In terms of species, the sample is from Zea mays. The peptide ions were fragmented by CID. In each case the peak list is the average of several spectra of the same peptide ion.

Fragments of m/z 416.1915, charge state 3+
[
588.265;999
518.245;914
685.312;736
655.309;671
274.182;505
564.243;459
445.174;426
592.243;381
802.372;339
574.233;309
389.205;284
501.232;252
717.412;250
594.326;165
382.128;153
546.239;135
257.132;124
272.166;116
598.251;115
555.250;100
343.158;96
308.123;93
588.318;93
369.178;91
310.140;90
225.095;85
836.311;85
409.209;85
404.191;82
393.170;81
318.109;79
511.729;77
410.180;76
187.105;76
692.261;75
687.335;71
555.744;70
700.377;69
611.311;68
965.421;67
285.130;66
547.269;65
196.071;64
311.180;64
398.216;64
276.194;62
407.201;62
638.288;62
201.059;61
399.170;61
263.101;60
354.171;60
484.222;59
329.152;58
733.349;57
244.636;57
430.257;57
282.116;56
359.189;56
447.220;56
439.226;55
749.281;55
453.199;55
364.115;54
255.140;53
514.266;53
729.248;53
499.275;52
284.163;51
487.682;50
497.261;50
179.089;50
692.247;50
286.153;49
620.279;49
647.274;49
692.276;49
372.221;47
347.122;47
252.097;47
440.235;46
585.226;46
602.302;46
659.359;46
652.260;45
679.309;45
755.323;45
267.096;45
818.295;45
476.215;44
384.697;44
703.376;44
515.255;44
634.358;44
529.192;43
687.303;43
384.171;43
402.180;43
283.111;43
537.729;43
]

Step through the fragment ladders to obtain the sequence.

A precursor at m/z 416.1915 with charge 3+ means a neutral mass of 1245.553 Da.

y ions in order from the C-terminus, measured from water plus a proton (19.018):
y2 274.182: +255.164 = a gap consistent with R + V
y3 389.205: +115.023 = D
y4 518.245: +129.040 = E
y5 655.309: +137.064 = H
y6 802.372: +147.063 = F
y7 965.421: +163.049 = Y
Delta (MH+ - last y): 281.14 = an unassigned stretch

b ladder, starting at 1.007 for a proton, read from the N-terminus:
b2 225.095: +224.088 = a gap consistent with H + S
b3 282.116: +57.021 = G
b4 445.174: +163.058 = Y
b5 592.243: +147.069 = F

Sequence with mass gaps: {224.088}GYFHED{255.164}.

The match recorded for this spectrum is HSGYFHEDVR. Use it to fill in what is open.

HS accounts for the 224.088 gap (calc. 224.091).
VR accounts for the 255.164 gap (calc. 255.170).
Peptide mass: 1245.553 Da (calculated).

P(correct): 99%
Annotation:
  518.245 y(4)+
  655.309 y(5)+
  274.182 y(2)+
  564.243 a(5)+
  445.174 b(4)+
  592.243 b(5)+
  802.372 y(6)+
  574.233 b(5)-H2O+
  389.205 y(3)+
  501.232 y(4)-NH3+
  382.128 int(HED)
  546.239 y(9)-H2O++
  555.250 y(9)++
  308.123 int(SGY)
  225.095 b(2)+
  393.170 y(6)-NH3++
  511.729 y(8)++
  410.180 p-H2O+++
  555.744 y(9)++ 13C
  965.421 y(7)+
  638.288 y(5)-NH3+
  282.116 b(3)+
  364.115 int(HED-H2O)
  529.192 int(FHED)